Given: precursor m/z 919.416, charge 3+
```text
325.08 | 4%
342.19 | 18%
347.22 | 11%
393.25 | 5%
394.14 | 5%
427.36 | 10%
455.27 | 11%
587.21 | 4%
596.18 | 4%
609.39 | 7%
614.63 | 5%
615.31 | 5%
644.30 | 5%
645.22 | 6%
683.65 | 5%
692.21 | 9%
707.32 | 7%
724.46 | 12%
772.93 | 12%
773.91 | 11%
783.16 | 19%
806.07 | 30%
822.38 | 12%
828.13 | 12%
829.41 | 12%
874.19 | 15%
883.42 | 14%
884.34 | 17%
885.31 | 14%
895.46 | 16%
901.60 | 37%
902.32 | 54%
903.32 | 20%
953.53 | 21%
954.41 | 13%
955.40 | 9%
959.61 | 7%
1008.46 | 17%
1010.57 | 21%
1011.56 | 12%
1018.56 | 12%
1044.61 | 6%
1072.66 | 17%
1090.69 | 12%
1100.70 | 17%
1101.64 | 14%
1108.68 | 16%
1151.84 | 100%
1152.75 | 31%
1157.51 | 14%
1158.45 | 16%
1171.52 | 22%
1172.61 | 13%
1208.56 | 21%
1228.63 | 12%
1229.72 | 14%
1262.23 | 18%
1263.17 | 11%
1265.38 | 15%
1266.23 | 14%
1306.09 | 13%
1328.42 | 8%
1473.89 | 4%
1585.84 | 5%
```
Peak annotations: {"347.22": "y3 +LSK", "609.39": "y5 +DF", "724.46": "y6 +D", "953.53": "y8 +ND", "1100.70": "y9 +M(+15.99)", "1171.52": "y10 +A", "615.31": "y16³⁺", "1072.66": "y18²⁺ +E(+57.02)D", "1151.84": "y20²⁺ +SA", "806.07": "y21³⁺ +I", "1265.38": "y22²⁺ +N", "342.19": "b3 +INN", "455.27": "b4 +I", "1585.84": "b14", "902.32": "b16²⁺ +AM(+15.99)", "959.61": "b17²⁺ +N", "1262.23": "b22²⁺", "707.32": "y6-NH3", "822.38": "y7-NH3", "325.08": "b3-NH3", "427.36": "a4", "1228.63": "a11", "954.41": "y8 isotope", "1101.64": "y9 isotope", "1172.61": "y10 isotope"}
Best match: INNISAE(+57.02)DRADTDLAM(+15.99)NDDDFLSK
Assignment confidence: 25%
Alternative assignments: INNISAED(+57.02)RADTDLAM(+15.99)NDDDFLSK, 15%; INNISAEDRAD(+57.02)TDLAM(+15.99)NDDDFLSK, 15%; INNISAEDRADTD(+57.02)LAM(+15.99)NDDDFLSK, 15%
The doubt is over which residue is modified.

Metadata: Source organism: Saccharomyces cerevisiae. Recorded for this sample: material: Snf2-GFP affinity purification; extract: GFP nanobody pull-down, in-gel trypsin digest. Enzymatic digestion was performed using trypsin. Recorded on Orbitrap Fusion. Fragment tolerance: 0.5 m/z.